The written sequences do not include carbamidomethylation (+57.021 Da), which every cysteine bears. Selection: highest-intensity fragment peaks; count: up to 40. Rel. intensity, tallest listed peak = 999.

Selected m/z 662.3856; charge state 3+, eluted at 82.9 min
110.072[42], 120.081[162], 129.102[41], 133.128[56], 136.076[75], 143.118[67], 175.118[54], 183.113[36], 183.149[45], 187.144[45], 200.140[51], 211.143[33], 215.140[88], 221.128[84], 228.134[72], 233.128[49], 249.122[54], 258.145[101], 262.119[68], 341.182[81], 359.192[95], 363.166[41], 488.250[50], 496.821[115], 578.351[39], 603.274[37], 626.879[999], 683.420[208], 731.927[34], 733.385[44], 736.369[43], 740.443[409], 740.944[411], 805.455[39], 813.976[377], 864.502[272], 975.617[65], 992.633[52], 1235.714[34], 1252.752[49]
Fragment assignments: y1 +R 175.118, y8 992.633, y8²⁺ 496.821, y9²⁺ +Y 578.351, y10 +P 1252.752, y10²⁺ 626.879, y11²⁺ +L 683.420, y12²⁺ +N 740.443, y13²⁺ +F 813.976, y14²⁺ +T 864.502, b3 +SGL 258.145, b4 +T 359.192, b7 +FNL 733.385, y8-NH3 975.617, y10-NH3 1235.714, y12-NH3²⁺ 731.927, y13-NH3²⁺ 805.455, b4-H2O 341.182, b5-H2O 488.250, b6-NH3 603.274, internal LP-CO 183.149, internal LT-CO 187.144, internal NL-CO 200.140, internal LP 211.143, internal LT 215.140, internal TF-CO 221.128, internal NL 228.134, internal TF 249.122, internal FN 262.119, internal TFN 363.166, F immonium 120.081, Y immonium 136.076, y12²⁺ M+1 740.944
Top candidate: SGLTFNLPYPLILRPQR
Confidence: 99%
Elemental formula: C93H149N25O23; Theoretical neutral mass: 1984.1258 Da; Precursor error: +4.6 ppm; Backbone bonds with an ion: 8 of 16; Protein: Cytosolic phospholipase A2 (PLA2G4A, P47712); Taxon: Homo sapiens

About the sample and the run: The sample under study is from Homo sapiens. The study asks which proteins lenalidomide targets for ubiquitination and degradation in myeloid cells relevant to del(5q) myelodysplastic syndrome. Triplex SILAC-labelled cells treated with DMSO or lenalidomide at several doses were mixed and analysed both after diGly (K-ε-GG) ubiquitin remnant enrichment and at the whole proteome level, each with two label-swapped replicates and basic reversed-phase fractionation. Conditions of this sample: extract: diGly (K-epsilon-GG) ubiquitin remnant enrichment; method: triplex SILAC (light/medium/heavy), basic reversed-phase fractionation, Q Exactive; silac mix: light DMSO, medium lenalidomide 1 uM, heavy lenalidomide 10 uM; fraction: 4. Precursor fragmentation: HCD.